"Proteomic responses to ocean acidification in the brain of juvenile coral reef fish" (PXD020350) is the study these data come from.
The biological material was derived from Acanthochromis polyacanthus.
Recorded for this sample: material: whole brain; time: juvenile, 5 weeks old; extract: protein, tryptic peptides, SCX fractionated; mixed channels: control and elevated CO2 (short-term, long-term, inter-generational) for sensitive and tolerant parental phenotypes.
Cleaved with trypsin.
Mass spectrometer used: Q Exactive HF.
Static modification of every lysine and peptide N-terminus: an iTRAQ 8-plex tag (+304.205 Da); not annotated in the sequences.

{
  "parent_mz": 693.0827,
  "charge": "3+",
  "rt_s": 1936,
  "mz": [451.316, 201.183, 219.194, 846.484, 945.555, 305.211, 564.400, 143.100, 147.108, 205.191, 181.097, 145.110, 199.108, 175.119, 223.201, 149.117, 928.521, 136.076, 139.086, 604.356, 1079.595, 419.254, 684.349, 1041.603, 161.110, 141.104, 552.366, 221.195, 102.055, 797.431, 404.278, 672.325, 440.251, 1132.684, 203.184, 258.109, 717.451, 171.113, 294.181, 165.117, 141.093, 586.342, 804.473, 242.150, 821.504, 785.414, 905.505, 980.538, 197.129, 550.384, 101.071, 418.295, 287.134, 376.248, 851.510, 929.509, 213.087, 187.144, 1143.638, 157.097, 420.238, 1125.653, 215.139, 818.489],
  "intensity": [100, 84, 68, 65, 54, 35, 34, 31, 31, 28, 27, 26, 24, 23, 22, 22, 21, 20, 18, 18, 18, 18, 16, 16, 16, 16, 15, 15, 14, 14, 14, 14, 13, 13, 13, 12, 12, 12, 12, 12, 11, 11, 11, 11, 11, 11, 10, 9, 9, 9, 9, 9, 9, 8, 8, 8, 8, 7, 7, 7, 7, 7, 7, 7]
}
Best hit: PTTLEVPTLQELK (99%)
Elemental formula: C80[13C]14H161N21[15N]2O28; Precursor error: -1.4 ppm; Bonds covered: 8 of 12; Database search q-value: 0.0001; Protein's organism: Acanthochromis polyacanthus; Precursor neutral mass: 2076.226 Da; Order not shown by the fragments: P1-T3, P7-T8, Q10-E11
Peak identities:
m/z 101.071: imm(Q)
m/z 102.055: imm(E)
m/z 305.211: tag ion
m/z 440.251: int. PTLQ
m/z 451.316: y1
m/z 564.400: y2
m/z 586.342: b3-H2O
m/z 604.356: b3
m/z 717.451: b4
m/z 804.473: y4-NH3
m/z 818.489: a5
m/z 821.504: y4
m/z 846.484: b5
m/z 945.555: b6
m/z 1125.653: b8-H2O
m/z 1132.684: y7
m/z 1143.638: b8